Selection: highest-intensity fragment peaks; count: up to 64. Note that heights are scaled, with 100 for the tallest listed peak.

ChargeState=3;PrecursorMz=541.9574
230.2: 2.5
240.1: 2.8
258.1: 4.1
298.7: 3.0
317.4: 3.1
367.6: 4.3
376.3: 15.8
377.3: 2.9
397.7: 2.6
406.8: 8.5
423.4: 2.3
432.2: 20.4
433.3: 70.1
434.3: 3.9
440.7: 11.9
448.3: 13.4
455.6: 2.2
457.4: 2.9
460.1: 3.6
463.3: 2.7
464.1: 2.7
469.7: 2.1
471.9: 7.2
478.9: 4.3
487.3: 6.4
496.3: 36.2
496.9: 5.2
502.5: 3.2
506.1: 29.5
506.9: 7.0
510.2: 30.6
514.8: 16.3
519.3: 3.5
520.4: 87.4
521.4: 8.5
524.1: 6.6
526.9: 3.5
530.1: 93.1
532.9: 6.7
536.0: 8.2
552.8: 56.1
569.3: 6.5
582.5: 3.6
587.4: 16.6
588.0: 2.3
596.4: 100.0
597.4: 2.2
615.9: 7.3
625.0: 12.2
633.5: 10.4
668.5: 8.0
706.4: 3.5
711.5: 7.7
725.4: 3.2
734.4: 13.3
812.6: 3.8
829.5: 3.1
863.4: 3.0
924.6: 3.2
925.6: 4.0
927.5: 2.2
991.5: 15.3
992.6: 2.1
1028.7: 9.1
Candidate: (tmt)-NGWM(ox)EQISGK(tmt), 99%
Molecular formula: C65[13C]8H116N16[15N]2O21S | Matched intensity: 59% | Backbone bonds with an ion: 7 of 9 | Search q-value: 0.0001 | Protein match: Heterochromatin protein 1-binding protein 3 (HP1BP3, Q5SSJ5) | Species: Homo sapiens | Measured neutral mass: 1622.850 Da | Residues the ladder does not order: N1-W3
Fragment assignments: y1 = 376.3, y2 = 433.3, y3 = 520.4, y4 = 633.5, y7 2+ = 519.3, b3 = 587.4, b4 = 734.4, b5 = 863.4, b5 2+ = 432.2, b6 = 991.5, b6 2+ = 496.3, b7 2+ = 552.8, b8 2+ = 596.4, b9 2+ = 625.0, y3-H2O = 502.5, b3-H2O = 569.3, a4 = 706.4, prec-H2O 3+ = 536.0, y1 M+1 = 377.3, y2 M+1 = 434.3, y3 M+1 = 521.4, b6 M+1 = 992.6

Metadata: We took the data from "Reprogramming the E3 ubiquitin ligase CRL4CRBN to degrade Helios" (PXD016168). Sample source (organism): Homo sapiens. Sample details: run type: fraction series; strain: Jurkat; material: cells; health: T-cell acute lymphoblastic leukemia cell line; time: 4 hours; tmt channels: vehicle (DMSO) x3, ALV1 1 µM, ALV2 1 µM; fraction: 11. The proteins underwent trypsin digestion. Recorded with CID fragmentation (instrument: Orbitrap Fusion Lumos). Expect fragment mass errors of up to 0.5 m/z.